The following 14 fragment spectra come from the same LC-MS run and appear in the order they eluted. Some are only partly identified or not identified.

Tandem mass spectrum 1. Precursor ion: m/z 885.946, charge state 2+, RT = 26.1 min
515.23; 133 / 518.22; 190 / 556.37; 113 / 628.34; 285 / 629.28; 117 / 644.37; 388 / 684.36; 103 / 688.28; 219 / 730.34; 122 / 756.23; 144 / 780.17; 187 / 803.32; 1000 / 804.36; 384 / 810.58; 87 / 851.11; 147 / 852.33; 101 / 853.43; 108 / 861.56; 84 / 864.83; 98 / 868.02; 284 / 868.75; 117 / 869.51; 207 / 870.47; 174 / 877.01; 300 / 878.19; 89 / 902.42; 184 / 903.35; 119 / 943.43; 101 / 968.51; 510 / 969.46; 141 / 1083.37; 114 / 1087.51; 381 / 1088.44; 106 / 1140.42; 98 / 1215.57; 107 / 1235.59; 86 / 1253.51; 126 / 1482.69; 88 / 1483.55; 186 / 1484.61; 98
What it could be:
- LVVDEQGQVN[Deamidated]GLGEQGK (0.99)
Modifications: deamidation on N10
Bond coverage: 8 of 16
Protein's organism: Eubacterium limosum
Neutral mass: 1769.877 Da
Order not shown by the fragments: L1-V3, D4-E5, G7-Q8, G13-K17
Fragment annotation:
- y5, 518.22
- y7 +GL, 688.28
- y8 +N[Deamidated], 803.32
- y9 +V, 902.42
- y11 +GQ, 1087.51
- y12 +Q, 1215.57
- y14^2+ +DE, 730.34
- b5, 556.37
- b6 +Q, 684.36
- b8 +GQ, 869.51
- b9 +V, 968.51
- b10 +N[Deamidated], 1083.37
- b11 +G, 1140.42
- b12 +L, 1253.51
- b12-H2O, 1235.59
- precursor-H2O^2+, 877.01
- y8 isotope, 804.36
- y9 isotope, 903.35
- b9 isotope, 969.46
- y11 isotope, 1088.44

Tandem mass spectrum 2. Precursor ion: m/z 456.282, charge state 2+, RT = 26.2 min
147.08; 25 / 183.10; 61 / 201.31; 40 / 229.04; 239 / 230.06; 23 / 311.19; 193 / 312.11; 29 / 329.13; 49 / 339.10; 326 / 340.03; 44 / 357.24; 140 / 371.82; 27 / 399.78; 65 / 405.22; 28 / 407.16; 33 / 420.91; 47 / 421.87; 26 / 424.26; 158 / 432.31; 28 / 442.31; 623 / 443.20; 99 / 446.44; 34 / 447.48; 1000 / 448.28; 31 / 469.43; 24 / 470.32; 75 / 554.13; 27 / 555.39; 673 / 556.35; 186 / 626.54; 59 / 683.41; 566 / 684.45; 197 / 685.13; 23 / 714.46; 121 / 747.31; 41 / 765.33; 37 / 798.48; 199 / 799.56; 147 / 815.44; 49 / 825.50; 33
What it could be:
- LN[Deamidated]GAIPVVK (0.99)
Modifications: deamidation on N2
Bond coverage: 6 of 8
Protein's organism: Eubacterium limosum
Neutral mass: 910.549 Da
Order not shown by the fragments: P6-V8
Fragment annotation:
- y1 +K, 147.08
- y4 +PVV, 442.31
- y5 +I, 555.39
- y6 +A, 626.54
- y7 +G, 683.41
- y8 +N[Deamidated], 798.48
- y8^2+, 399.78
- b2 +LN[Deamidated], 229.04
- b4 +GA, 357.24
- b5 +I, 470.32
- b8 +PVV, 765.33
- y4-H2O, 424.26
- b4-H2O, 339.10
- precursor-H2O^2+, 447.48
- y4 isotope, 443.20
- y5 isotope, 556.35
- y7 isotope, 684.45

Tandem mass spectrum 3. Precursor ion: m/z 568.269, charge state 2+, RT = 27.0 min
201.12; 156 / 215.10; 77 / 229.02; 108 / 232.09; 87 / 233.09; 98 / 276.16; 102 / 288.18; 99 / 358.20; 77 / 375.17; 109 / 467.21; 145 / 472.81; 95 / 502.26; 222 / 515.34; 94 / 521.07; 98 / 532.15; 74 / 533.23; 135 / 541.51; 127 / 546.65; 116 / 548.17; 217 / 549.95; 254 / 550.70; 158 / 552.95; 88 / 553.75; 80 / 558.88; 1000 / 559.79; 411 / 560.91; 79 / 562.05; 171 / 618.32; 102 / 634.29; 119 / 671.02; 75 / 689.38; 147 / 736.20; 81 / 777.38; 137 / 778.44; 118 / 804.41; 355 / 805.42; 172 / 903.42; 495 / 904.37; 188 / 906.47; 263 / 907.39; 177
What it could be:
- AC[Carbamidomethyl]VDAGWVEK at M+1 (0.90)
Modifications: carbamidomethylation on C2
Bond coverage: 7 of 9
Neutral mass: 1134.523 Da (M+1 peak)
Order not shown by the fragments: G6-W7, E9-K10
Fragment annotation:
- y2 +EK, 276.16
- y3 +V, 375.17
- y5 +GW, 618.32
- y6 +A, 689.38
- y7 +D, 804.41
- y8 +V, 903.42
- y9^2+ +C[Carbamidomethyl], 532.15
- b2 +AC[Carbamidomethyl], 232.09
- y3-NH3, 358.20
- b2-NH3, 215.10
- precursor-H2O^2+, 558.88
- y7 isotope, 805.42
- y8 isotope, 904.37

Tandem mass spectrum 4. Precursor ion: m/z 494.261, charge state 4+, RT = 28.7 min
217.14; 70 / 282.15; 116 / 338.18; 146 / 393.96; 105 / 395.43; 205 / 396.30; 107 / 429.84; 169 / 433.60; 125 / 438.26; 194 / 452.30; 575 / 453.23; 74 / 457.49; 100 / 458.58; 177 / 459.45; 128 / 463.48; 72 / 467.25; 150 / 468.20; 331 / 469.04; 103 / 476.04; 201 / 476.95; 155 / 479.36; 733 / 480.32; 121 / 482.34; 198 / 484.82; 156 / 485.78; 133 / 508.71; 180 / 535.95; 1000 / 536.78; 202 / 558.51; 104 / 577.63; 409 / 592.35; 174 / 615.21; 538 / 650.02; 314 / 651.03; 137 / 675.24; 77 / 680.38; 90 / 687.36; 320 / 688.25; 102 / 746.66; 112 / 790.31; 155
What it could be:
- KM[Oxidation]AEAGADILVAHMGLTTK at M+1 (0.99)
Modifications: oxidation on M2
Bond coverage: 6 of 18
Protein's organism: Eubacterium limosum
Neutral mass: 1973.015 Da (M+1 peak)
Order not shown by the fragments: K1-E4, A5-A7, A12-K19
Fragment annotation:
- y8^2+, 429.84
- y9^2+ +V, 479.36
- y10^2+ +L, 535.95
- y11^2+ +I, 592.35
- y12^3+ +D, 433.60
- b4, 476.04
- b7 +AGA, 675.24
- b7^2+, 338.18
- b8 +D, 790.31
- b9^2+ +I, 452.30
- b10^2+ +L, 508.71
- b11^2+ +V, 558.51
- y11^3+ or b8^2+, 395.43
- y12^2+ or y6, 650.02

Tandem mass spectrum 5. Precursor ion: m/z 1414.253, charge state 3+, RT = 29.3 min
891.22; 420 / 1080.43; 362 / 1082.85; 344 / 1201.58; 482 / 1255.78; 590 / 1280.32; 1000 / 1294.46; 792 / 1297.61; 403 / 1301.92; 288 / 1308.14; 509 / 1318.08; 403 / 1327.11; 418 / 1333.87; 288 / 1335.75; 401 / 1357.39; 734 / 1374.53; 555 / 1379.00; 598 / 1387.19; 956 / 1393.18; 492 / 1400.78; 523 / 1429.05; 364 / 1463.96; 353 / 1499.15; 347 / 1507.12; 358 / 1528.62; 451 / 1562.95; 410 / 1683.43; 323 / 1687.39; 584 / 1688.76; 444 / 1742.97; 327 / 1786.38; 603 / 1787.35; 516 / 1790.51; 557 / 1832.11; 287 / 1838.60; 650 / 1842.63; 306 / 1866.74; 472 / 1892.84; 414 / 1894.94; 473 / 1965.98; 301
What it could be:
- M[Oxidation]YEQTAQEQTAEQQSADQ[Deamidated]KGDDDVVEAEYEEVSDDDK (0.10)
- M[Oxidation]YEQTAQEQTAEQQSADQKGDDDVVEAEYEEVSDDDK at M+1 (0.10)
- M[Oxidation]YEQTAQEQTAEQQ[Deamidated]SADQKGDDDVVEAEYEEVSDDDK (0.05)
- M[Oxidation]YEQTAQEQTAEQ[Deamidated]QSADQKGDDDVVEAEYEEVSDDDK (0.05)
Neutral mass: 4239.737 Da
Fragment annotation (top candidate):
- y23^2+, 1280.32
- y30^2+, 1687.39
- y35^2+, 1965.98
- b11, 1297.61
- b23^2+, 1308.14
- b24^2+ +V, 1357.39
- b27^2+ +VEA, 1507.12
- b32^2+, 1832.11

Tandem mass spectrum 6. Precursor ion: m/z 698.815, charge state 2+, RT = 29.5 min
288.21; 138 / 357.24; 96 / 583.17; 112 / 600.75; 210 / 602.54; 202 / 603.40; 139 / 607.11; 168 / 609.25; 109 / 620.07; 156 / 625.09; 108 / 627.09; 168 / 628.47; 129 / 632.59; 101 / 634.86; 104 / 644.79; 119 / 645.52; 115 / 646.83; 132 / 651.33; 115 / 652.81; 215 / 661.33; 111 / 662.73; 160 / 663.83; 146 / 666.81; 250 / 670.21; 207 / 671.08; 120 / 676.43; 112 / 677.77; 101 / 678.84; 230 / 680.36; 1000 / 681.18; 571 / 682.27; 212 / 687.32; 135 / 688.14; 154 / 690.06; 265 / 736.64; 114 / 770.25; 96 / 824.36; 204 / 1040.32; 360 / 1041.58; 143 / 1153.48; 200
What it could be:
- N[Deamidated]QISEYEEDLR (0.60)
- NQ[Deamidated]ISEYEEDLR (0.40)
Same sequence; the site is what is uncertain.
Neutral mass: 1395.615 Da
Fragment annotation (top candidate):
- y2 +LR, 288.21
- y5 +EED, 661.33
- y6 +Y, 824.36
- y8 +SE, 1040.32
- y9 +I, 1153.48
- b3 +N[Deamidated]QI, 357.24
- precursor-H2O^2+, 690.06

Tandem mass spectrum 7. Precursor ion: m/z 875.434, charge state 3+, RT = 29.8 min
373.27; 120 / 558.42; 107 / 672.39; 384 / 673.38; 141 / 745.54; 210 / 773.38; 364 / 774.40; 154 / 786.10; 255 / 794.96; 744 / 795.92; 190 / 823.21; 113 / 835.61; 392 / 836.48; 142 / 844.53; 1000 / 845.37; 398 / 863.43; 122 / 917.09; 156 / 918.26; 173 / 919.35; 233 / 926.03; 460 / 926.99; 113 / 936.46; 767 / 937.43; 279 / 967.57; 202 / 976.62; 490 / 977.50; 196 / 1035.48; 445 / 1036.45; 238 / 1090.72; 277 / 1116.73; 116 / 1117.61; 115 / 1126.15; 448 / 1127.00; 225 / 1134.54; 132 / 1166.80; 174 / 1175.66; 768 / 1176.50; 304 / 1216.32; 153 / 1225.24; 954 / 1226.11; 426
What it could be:
- RLETAC[Carbamidomethyl]STPVGEGMVVYTNNAVVR at M+1 (0.40)
Neutral mass: 2623.280 Da (M+1 peak)
Fragment annotation:
- y3 +VVR, 373.27
- y6 +NNA, 672.39
- y7 +T, 773.38
- y8 +Y, 936.46
- y9 +V, 1035.48
- y10 +V, 1134.54
- b8, 919.35
- b14^2+, 745.54
- b15^2+ +V, 794.96
- b16^2+ +V, 844.53
- b17^2+ +Y, 926.03
- b18^2+ +T, 976.62
- b20^2+ +NN, 1090.72
- b21^2+ +A, 1126.15
- b22^2+ +V, 1175.66
- b23^2+ +V, 1225.24
- b16-H2O^2+, 835.61
- b17-H2O^2+, 917.09
- b18-H2O^2+, 967.57
- b10^2+ or y5, 558.42
- y6 isotope, 673.38
- y7 isotope, 774.40
- y8 isotope, 937.43
- y9 isotope, 1036.45

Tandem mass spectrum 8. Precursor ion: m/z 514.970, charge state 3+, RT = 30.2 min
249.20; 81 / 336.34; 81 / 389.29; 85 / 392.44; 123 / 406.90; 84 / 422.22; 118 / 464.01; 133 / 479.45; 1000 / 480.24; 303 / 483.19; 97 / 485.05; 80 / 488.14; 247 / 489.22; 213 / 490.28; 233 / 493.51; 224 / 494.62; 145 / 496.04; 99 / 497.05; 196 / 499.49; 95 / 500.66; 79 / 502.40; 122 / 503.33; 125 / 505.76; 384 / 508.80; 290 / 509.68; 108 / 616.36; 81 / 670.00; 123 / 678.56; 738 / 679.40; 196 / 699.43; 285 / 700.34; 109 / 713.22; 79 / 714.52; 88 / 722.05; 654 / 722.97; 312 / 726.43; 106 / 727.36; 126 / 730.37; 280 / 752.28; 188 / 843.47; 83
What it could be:
- VSDKIGVINNLLEK at M+1 (0.99)
Modifications: none
Bond coverage: 7 of 13
Protein's organism: Eubacterium limosum
Neutral mass: 1541.888 Da (M+1 peak)
Order not shown by the fragments: D3-V7, L12-K14
Fragment annotation:
- y3 +LEK, 389.29
- y4 +L, 502.40
- y5 +N, 616.36
- y6 +N, 730.37
- y7 +I, 843.47
- y7^2+, 422.22
- y12^2+, 678.56
- y13^2+ +S, 722.05
- b7, 699.43
- b8^2+ +I, 406.90
- b9^2+ +N, 464.01
- precursor-H2O^3+, 508.80
- b7 isotope, 700.34

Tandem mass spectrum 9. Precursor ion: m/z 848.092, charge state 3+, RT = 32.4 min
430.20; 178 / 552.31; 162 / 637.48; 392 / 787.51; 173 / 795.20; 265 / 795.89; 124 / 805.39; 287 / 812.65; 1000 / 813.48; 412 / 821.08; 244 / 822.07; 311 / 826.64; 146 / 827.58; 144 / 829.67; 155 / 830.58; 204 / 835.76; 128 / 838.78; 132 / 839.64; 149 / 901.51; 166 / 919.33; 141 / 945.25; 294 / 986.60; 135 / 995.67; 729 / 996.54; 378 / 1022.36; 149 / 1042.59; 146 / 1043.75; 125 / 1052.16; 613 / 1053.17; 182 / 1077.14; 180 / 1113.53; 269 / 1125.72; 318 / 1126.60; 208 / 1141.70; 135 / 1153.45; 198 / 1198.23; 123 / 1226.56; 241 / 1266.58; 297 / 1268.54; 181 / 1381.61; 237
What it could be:
- GAYFITC[Carbamidomethyl]NEVIKDENGEVIELK at M+1 (0.99)
Modifications: carbamidomethylation on C7
Bond coverage: 10 of 21
Neutral mass: 2541.254 Da (M+1 peak)
Order not shown by the fragments: G1-A2, C7-I11, K12-E14, G16-I19, L21-K22
Fragment annotation:
- y7, 787.51
- y8 +N, 901.51
- y11^2+ +KDE, 637.48
- y16^2+, 945.25
- y17^2+ +T, 995.67
- y18^2+ +I, 1052.16
- y19^2+ +F, 1125.72
- y20^3+ +Y, 805.39
- b5, 552.31
- b11, 1268.54
- b14^2+ +KDE, 821.08
- b19^2+, 1077.14
- b20^2+ +E, 1141.70
- y17-H2O^2+, 986.60
- b21^2+ or y20-H2O^2+, 1198.23

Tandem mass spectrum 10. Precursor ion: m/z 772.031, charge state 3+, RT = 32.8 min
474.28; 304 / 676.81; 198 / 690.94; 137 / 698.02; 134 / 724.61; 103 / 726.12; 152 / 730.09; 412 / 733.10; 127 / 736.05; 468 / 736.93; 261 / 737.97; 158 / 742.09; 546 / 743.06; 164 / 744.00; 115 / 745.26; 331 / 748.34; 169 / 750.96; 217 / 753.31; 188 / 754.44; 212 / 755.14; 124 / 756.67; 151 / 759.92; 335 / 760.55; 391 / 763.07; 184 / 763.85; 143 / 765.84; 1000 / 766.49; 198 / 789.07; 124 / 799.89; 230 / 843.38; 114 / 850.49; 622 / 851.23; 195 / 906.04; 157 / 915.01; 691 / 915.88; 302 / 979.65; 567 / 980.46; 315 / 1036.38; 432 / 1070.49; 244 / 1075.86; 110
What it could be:
- QNLEETDMGYDLEVEMIRK at M+1 (0.90)
Modifications: none
Bond coverage: 6 of 18
Protein's organism: Eubacterium limosum
Neutral mass: 2313.071 Da (M+1 peak)
Order not shown by the fragments: Q1-N2, D7-M8, G9-K19
Fragment annotation:
- y11^2+, 676.81
- y13^2+ +DM, 799.89
- y14^2+ +T, 850.49
- y15^2+ +E, 915.01
- y16^2+ +E, 979.65
- y17^2+ +L, 1036.38
- y15-H2O^2+, 906.04
- precursor-H2O^3+, 765.84

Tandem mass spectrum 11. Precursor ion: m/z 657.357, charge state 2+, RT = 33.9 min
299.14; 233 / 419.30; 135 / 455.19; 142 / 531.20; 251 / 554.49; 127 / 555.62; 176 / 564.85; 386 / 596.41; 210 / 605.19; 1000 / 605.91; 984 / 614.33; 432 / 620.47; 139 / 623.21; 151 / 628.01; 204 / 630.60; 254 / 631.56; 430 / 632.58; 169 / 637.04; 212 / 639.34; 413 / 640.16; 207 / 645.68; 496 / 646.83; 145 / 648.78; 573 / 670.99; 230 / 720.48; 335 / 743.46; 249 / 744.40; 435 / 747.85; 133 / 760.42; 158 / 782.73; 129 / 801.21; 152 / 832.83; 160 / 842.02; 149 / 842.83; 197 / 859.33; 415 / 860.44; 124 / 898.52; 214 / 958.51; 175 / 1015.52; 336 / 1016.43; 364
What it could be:
- NAIGVVDLIEN[Deamidated]R (0.95)
Modifications: deamidation on N11
Bond coverage: 6 of 11
Protein's organism: Eubacterium limosum
Neutral mass: 1312.699 Da
Order not shown by the fragments: N1-A2, D7-I9, E10-R12
Fragment annotation:
- y3 +EN[Deamidated]R, 419.30
- y6 +DLI, 760.42
- y7 +V, 859.33
- y8 +V, 958.51
- y9 +G, 1015.52
- y10^2+ +I, 564.85
- b3 +NAI, 299.14
- b5 +GV, 455.19
- b6 +V, 554.49
- y7 isotope, 860.44

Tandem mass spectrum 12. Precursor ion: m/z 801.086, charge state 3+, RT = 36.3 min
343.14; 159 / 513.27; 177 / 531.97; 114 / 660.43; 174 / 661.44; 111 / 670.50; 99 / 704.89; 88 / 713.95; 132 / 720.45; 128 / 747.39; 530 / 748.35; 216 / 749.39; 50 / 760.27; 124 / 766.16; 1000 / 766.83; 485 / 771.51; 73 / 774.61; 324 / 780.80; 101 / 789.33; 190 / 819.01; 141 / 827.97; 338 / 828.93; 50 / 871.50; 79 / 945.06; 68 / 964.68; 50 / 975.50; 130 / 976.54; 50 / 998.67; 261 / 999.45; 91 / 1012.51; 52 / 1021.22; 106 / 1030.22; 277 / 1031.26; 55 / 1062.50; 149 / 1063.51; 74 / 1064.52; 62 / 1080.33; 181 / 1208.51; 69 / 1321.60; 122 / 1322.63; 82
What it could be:
- EIYPDIHITSGLSN[Deamidated]ISFGLPAR (0.90)
Modifications: deamidation on N14
Bond coverage: 9 of 21
Protein's organism: Eubacterium limosum
Neutral mass: 2400.236 Da
Order not shown by the fragments: E1-I2, P4-L12, G18-L19, P20-R22
Fragment annotation:
- y3 +PAR, 343.14
- y5 +GL, 513.27
- y7 +SF, 747.39
- y9 +N[Deamidated]I, 975.50
- y10 +S, 1062.50
- y10^2+, 531.97
- y19^2+, 998.67
- y20^2+ +Y, 1080.33
- y20^3+, 720.45
- b12^2+, 670.50
- b13^2+ +S, 713.95
- b14^2+ +N[Deamidated], 771.51
- b15^2+ +I, 827.97
- b16^2+ +S, 871.50
- b17^2+ +F, 945.06
- b19^2+ +GL, 1030.22
- b11-H2O, 1208.51
- b12-H2O, 1321.60
- b13-H2O^2+, 704.89
- b15-H2O^2+, 819.01
- b18-H2O^2+, 964.68
- b19-H2O^2+, 1021.22
- y6 or y13^2+, 660.43
- y7 isotope, 748.35
- y9 isotope, 976.54
- y10 isotope, 1063.51
- b12-H2O isotope, 1322.63

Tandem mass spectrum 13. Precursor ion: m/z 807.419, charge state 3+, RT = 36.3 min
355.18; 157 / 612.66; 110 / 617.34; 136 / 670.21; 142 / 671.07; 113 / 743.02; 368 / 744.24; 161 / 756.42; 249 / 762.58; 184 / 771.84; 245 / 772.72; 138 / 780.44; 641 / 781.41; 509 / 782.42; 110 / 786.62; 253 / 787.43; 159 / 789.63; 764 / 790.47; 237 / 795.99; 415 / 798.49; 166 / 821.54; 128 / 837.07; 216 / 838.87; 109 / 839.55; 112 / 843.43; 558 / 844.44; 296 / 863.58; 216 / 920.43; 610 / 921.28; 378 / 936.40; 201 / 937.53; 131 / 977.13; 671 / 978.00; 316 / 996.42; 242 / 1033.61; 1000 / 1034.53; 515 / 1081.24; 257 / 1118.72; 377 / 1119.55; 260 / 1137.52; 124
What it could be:
- AIGIILNVDGDN[Deamidated]SDLNELLQHR (0.70)
- AIGIILNVDGDNSDLN[Deamidated]ELLQHR (0.10)
Same sequence; the site is what is uncertain.
Neutral mass: 2419.235 Da
Fragment annotation (top candidate):
- y9, 1137.52
- y11^2+ +N[Deamidated]S, 670.21
- y15^2+, 863.58
- y16^2+ +N, 920.43
- y17^2+ +L, 977.13
- y18^2+ +I, 1033.61
- y20^2+ +GI, 1118.72
- b4, 355.18
- y13^2+ or b15^2+, 756.42

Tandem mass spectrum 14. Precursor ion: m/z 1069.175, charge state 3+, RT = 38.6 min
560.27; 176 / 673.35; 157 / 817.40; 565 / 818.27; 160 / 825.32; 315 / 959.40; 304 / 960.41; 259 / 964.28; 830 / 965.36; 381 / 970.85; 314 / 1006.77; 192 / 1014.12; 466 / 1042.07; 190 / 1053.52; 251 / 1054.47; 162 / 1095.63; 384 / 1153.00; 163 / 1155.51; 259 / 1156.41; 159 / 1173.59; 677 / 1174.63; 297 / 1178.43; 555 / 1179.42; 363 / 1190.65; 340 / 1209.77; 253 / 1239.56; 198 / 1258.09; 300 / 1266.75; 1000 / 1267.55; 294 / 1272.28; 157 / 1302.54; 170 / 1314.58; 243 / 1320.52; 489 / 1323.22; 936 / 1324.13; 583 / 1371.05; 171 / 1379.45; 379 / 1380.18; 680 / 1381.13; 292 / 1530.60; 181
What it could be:
- ADFIILNDIYSDREGNEWDIYSEDLAK at M+1 (0.99)
Modifications: none
Bond coverage: 12 of 26
Protein's organism: Eubacterium limosum
Neutral mass: 3204.503 Da (M+1 peak)
Order not shown by the fragments: A1-D2, F3-I4, D8-I9, D12-E17, D19-I20, S22-K27
Fragment annotation:
- y7, 825.32
- y9 +DI, 1053.52
- y10 +W, 1239.56
- y16^2+, 970.85
- y17^2+ +S, 1014.12
- y18^2+ +Y, 1095.63
- y20^2+ +DI, 1209.77
- y21^2+ +N, 1266.75
- y22^2+ +L, 1323.22
- y23^2+ +I, 1379.45
- y25^3+ +FI, 1006.77
- b5, 560.27
- b6 +L, 673.35
- b10, 1178.43
- b20^2+, 1190.65
- b21^2+ +Y, 1272.28
- y22-NH3^2+ or y22-H2O^2+, 1314.58
- y9 isotope, 1054.47
- b10 isotope, 1179.42

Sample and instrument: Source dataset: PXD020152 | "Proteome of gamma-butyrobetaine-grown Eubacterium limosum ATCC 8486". Sample species: Eubacterium limosum. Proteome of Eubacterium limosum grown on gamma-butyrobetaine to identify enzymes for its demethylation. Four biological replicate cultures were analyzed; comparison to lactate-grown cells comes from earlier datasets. Recorded for this sample: strain: ATCC 8486; genome: CP019962.1; material: cells; treatment: gamma-butyrobetaine as growth substrate; dose: 50 mM; medium: defined anaerobic low salt medium. Proteins were digested with trypsin. The experiment used Orbitrap Fusion as its mass spectrometer. Fragment masses are of low resolution, good to about 0.5 m/z.